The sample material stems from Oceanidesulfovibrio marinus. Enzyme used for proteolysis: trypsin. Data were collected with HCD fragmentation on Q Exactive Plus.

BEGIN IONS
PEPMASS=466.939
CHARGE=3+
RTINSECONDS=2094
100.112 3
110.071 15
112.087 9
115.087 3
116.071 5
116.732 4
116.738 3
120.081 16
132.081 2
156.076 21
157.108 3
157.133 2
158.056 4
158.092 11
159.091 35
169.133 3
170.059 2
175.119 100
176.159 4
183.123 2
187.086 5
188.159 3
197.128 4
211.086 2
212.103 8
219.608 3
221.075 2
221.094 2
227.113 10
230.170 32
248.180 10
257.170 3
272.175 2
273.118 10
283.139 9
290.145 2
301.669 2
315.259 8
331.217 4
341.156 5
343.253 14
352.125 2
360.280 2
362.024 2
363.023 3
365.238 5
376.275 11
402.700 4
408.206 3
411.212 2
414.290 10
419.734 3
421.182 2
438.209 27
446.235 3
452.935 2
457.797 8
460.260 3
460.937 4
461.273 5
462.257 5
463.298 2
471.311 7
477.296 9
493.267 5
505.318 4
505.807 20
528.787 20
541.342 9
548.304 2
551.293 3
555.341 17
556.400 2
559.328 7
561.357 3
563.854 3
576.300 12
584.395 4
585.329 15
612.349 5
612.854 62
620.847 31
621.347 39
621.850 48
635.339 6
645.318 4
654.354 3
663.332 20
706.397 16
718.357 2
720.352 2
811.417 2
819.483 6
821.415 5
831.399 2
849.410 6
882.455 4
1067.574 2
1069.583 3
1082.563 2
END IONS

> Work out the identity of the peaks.
y1 +R at 175.119, y6 at 718.357, y7++ +P at 408.206, b1 +[+229.1629]-I at 343.253, b2 +A at 414.290, b3 +G at 471.311, b4 +I at 584.395, y1-H2O at 157.108, y1-NH3 at 158.092, y6-CH4SO at 654.354, a1 at 315.259, a4 at 556.400, p-H2O+++ at 460.937, imm. R-NH3 at 112.087, intact tag at 230.170, p-H2O+++ isotope at 461.273

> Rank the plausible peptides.
[+229.1629]-IAGIPPEVM[+15.9949]AR
Conf.: high
Also possible: n/a

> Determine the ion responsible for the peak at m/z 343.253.
m/z 343.253 is b1: the first residue (I), charge 1+.

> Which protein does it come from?
Polyribonucleotide nucleotidyltransferase (pnp, A0ABX6NLN8), residues 517 to 527.

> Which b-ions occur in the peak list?
b1, b2, b3 and b4.